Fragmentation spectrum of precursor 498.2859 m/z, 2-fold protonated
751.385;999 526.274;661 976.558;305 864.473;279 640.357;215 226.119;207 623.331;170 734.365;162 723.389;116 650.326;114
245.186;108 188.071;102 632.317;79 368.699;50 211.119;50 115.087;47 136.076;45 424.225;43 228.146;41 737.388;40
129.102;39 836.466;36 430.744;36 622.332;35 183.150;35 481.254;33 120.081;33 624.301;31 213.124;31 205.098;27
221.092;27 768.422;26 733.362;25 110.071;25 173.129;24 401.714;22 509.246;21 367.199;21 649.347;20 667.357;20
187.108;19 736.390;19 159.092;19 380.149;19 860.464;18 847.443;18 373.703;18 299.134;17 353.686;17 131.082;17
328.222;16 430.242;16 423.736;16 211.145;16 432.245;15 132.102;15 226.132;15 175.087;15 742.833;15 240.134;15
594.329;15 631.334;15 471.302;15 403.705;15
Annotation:
132.102: y1
245.186: y2
768.422: y7
228.146: b2
526.274: b5
623.331: b6
751.385: b7
864.473: b8
211.119: b2-NH3
509.246: b5-NH3
734.365: b7-NH3
847.443: b8-NH3
423.736: b8-H2O 2+
424.225: b8-NH3 2+
723.389: a7
226.119: int. PQ
299.134: int. PSN
Top hit: ARPSNPQLL
Estimated confidence: 99%
Theoretical neutral mass: 994.5560 Da; Precursor error: +1.3 ppm; Bonds covered: 5 of 8; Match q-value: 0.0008; Protein: Netrin receptor UNC5B (UNC5B, Q8IZJ1); Protein's organism: Homo sapiens; Neutral mass: 994.557 Da; Order taken from the database: A1-R2, P3-N5

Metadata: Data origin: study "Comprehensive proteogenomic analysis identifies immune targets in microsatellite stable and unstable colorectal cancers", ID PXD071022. Material from Homo sapiens was analysed. The peptides went into the measurement without being digested by a protease. Tandem mass spectra were obtained on Orbitrap Ascend.